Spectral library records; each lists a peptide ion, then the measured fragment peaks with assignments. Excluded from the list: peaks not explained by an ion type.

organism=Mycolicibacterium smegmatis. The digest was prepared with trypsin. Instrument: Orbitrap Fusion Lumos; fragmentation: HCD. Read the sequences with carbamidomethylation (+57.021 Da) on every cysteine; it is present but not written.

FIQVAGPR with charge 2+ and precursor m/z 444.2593
(120.080 53) <immonium F>
(233.164 89) <a2>
(261.159 11) <b2>
(272.170 8) <y2>
(329.192 17) <y3>
(389.217 14) <b3>
(400.229 42) <y4>
(499.296 41) <y5>
(610.328 17) <y6-NH3>
(627.354 100) <y6>
(740.438 8) <y7>
ID confidence: 0.99

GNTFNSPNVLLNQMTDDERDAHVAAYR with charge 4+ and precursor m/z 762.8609
(172.071 19) <b2>
(175.118 7) <y1>
(184.107 5) <internal PN-CO>
(202.081 8) <internal NS>
(212.102 23) <internal PN>
(255.107 26) <b3-H2O>
(273.118 30) <b3>
(311.170 22) <internal PNV>
(394.212 9) <y7++>
(398.200 8) <internal SPNV>
(402.177 6) <b4-H2O>
(424.253 12) <internal PNVL>
(480.254 12) <y4>
(579.323 9) <y5>
(594.297 34) <y10++>
(651.811 19) <y11++>
(759.846 37) <y13++>
(787.417 15) <y7>
(810.057 63) <y21+++>
(825.367 34) <y14++>
(946.416 89) <y16++>
(994.447 17) <y17-NH3++>
(1002.958 100) <y17++>
(1059.500 77) <y18++>
(1109.034 28) <y19++>
(1166.052 11) <y20++>
(1214.581 22) <y21++>
ID confidence: 0.99